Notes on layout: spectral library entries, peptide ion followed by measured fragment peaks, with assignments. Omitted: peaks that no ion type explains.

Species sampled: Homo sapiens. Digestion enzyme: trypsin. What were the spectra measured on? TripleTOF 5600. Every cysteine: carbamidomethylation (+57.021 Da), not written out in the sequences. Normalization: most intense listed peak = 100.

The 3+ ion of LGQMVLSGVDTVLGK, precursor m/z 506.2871
[86.094:24] Imm-L/I
[204.135:21] y2
[299.175:48] b3
[316.151:15] int(VDT)
[317.220:42] y3
[359.154:13] int(SGVD)
[402.216:18] a4
[416.288:27] y4
[430.212:36] b4
[517.333:27] y5
[529.270:54] b5
[632.349:100] y6
[731.425:39] y7
[768.409:16] b8-H2O
[769.394:13] b8-NH3
[786.410:36] b8
[788.445:53] y8
[875.485:97] y9
[988.570:21] y10
Match probability: 99%

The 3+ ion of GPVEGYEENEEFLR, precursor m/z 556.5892
[84.044:20] Imm-E-H2O
[86.095:32] Imm-L/I
[120.078:74] Imm-F
[136.074:19] Imm-Y
[254.151:20] b3
[288.203:45] y2
[435.273:100] y3
[546.300:25] y4-H2O
[564.316:73] y4
[603.272:22] b6
[634.289:19] y10-H2O^2
[675.333:20] y5-H2O
[693.364:35] y5
[732.328:20] b7
[807.415:28] y6
[861.354:17] b8
Match probability: 99%

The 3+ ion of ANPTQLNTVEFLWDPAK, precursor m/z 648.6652
[120.078:31] Imm-F
[159.091:18] Imm-W
[186.090:16] b2
[218.148:34] y2
[229.116:22] int(VE)
[284.123:15] int(DPA)
[309.156:31] int(PTQ-H2O)
[315.206:62] y3
[327.163:22] int(PTQ)
[329.179:14] int(LNT)
[356.196:12] y6-H2O^2
[412.220:28] y4-H2O
[430.227:37] y4
[494.242:18] b5-H2O
[608.313:15] b6-NH3
[616.304:87] y5
[625.326:21] b6
[655.333:18] int(PTQLNT)
[729.379:46] y6
[822.410:28] b8-H2O
[823.386:19] b8-NH3
[840.424:22] b8
[876.454:100] y7
[987.509:12] y8-H2O
[1005.511:71] y8
[1051.480:16] b10-NH3
[1104.583:19] y9
[1197.583:21] b11-H2O
[1205.603:16] y10
Match probability: 99%